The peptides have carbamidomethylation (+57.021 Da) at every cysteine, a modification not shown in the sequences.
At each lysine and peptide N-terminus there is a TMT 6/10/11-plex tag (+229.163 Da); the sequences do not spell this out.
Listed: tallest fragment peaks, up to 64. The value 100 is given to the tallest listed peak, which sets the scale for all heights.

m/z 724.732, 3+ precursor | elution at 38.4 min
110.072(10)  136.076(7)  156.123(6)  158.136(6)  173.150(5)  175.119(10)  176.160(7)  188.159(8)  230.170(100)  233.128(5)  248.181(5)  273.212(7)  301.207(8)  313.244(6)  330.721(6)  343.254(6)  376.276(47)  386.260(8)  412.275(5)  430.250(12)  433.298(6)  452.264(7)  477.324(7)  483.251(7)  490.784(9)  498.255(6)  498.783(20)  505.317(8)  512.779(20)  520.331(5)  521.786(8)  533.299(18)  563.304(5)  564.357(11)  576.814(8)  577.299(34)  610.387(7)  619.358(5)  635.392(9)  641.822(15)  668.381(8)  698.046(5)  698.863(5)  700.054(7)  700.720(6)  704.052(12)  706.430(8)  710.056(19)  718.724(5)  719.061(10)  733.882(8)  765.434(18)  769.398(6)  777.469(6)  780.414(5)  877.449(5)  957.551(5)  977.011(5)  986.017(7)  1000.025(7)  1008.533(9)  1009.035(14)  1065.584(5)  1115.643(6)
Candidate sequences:
* AEQAKEEIAAASTK plus a calcium ion in place of two protons (+37.947 Da), site not determined [90%]
Source protein: Triadin (Trdn, E9Q9K5)
Annotation: 230.170 intact tag; 273.212 a1; 301.207 b1; 376.276 y1; 430.250 b2; 477.324 y2; 564.357 y3; 577.299 b6²⁺; 635.392 y4; 641.822 b7²⁺; 706.430 y5; 718.724 p-H2O³⁺; 719.061 p-NH3³⁺; 733.882 b9²⁺; 769.398 b10²⁺; 777.469 y6

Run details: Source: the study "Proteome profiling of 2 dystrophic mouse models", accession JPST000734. Sample organism: Mus musculus. Sample conditions: strain: C57BL/6 background; material: tibialis anterior muscle; health: mixed: healthy and Duchenne muscular dystrophy models; multiplexed genotypes: wild type, mdx, mdx52 (3 mice each); fraction: IEF fraction 66. Proteolysis was carried out with trypsin. The measurements used Q Exactive as the mass spectrometer and HCD for fragmentation.